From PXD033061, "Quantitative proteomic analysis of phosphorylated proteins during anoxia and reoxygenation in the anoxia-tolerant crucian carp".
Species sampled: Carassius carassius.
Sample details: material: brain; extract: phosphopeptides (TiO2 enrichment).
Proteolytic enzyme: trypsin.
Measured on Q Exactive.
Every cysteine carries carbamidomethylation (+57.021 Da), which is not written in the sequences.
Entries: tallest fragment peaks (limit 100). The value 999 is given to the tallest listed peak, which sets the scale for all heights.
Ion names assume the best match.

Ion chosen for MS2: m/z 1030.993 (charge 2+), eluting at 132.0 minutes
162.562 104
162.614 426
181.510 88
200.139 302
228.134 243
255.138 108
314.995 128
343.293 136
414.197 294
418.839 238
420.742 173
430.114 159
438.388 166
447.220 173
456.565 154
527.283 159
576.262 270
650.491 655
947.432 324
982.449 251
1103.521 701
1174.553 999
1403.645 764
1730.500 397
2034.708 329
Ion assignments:
mz,ion
447.220,y4
576.262,y5 +E
947.432,y8 +EEI
1103.521,y10 +GV
1174.553,y11 +A
228.134,b2 +NI
414.197,b4 +AD
527.283,b5 +L
200.139,a2
Hits: {"NIADLMTQAGVEEIEGENK": "almost certain"}
Mods: none
Calculated monoisotopic mass: 2059.9732 Da
Cleavages seen: 8 of 18
Order not fixed by the main ion series: N1-I2, A3-D4, M6-Q8, G10-V11, E12-I14, G16-K19